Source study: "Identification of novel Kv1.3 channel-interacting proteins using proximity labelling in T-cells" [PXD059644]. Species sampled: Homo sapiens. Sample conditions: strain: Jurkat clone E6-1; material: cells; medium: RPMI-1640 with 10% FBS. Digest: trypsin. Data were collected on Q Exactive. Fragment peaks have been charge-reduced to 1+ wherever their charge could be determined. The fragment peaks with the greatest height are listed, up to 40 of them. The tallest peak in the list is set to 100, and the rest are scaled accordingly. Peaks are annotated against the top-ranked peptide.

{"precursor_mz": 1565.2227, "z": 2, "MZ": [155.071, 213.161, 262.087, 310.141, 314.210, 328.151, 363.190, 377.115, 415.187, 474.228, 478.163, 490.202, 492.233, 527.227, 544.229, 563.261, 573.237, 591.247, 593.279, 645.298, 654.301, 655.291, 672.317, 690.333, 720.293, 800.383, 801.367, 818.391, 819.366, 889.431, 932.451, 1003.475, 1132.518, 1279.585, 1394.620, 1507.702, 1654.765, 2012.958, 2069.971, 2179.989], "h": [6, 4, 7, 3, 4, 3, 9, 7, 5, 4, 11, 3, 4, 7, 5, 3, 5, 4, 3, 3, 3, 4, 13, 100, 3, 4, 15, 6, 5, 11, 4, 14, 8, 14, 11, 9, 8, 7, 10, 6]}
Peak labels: 363.190 is y3 | 492.233 is y4 | 593.279 is y5 | 690.333 is y6 | 818.391 is y7 | 889.431 is y8 | 1003.475 is y9 | 1132.518 is y10 | 1279.585 is y11 | 1394.620 is y12 | 1507.702 is y13 | 1654.765 is y14 | 2069.971 is y18 | 213.161 is b2 | 314.210 is b3 | 932.451 is b8 | 672.317 is y6-H2O | 800.383 is y7-H2O | 801.367 is y7-NH3 | 819.366 is y14-NH3++ | 2179.989 is y19-H2O | 262.087 is int. TC[+57.0215] | 310.141 is int. PTE-H2O | 328.151 is int. PTE | 377.115 is int. C[+57.0215]TD | 415.187 is int. PTES | 478.163 is int. TC[+57.0215]TD | 490.202 is int. C[+57.0215]TDL | 544.229 is int. PTESE
Best hit: VLTC[+57.0215]TDLEQGPNFFLDFENAQPTESEK
Reliability: very strong, 98%
Chemical formula: C137H205N33O49S | Theoretical neutral mass: 3128.4285 Da | Mass error: +0.8 ppm | Explained intensity: 86% | Bonds covered: 16 of 26 | Source protein: CYFIP-related Rac1 interactor B (CYRIB, Q9NUQ9) | Protein's organism: Homo sapiens | Order not shown by the fragments: V1-L2, C4-E8, G10-F13, S25-K27